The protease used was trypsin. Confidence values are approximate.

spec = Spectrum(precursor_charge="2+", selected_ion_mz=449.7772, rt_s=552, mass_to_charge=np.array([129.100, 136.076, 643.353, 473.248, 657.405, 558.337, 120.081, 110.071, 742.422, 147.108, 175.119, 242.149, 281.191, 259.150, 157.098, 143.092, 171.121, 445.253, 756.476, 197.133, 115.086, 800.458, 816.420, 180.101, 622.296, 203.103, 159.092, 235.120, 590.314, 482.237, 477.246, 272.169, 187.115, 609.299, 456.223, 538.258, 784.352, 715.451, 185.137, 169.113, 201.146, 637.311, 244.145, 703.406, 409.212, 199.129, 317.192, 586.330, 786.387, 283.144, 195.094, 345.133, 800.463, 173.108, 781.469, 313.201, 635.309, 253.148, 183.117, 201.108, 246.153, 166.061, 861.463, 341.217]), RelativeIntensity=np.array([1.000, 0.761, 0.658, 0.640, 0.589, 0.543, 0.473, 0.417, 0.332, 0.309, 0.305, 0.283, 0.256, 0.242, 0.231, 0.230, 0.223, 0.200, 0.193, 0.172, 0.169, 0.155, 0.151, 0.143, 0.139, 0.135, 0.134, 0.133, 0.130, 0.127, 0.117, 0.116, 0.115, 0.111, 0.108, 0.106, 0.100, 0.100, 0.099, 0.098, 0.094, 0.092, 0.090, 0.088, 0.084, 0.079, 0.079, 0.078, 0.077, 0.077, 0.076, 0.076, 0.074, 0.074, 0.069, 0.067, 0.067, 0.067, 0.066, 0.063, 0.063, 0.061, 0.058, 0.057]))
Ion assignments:
a2: 115.09
y1: 175.12
b3: 242.15
y2: 246.15
y3: 317.19
b4: 341.22
y4: 445.25
y5: 558.34
y6: 657.41
y7: 756.48
Top hit: AAVVLQAAR
Probability correct: 0.99
Modified residues: none
Molecular formula: C39H71N13O11
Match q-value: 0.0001
Observed mass: 897.540 Da
Residues whose order the peaks leave open: none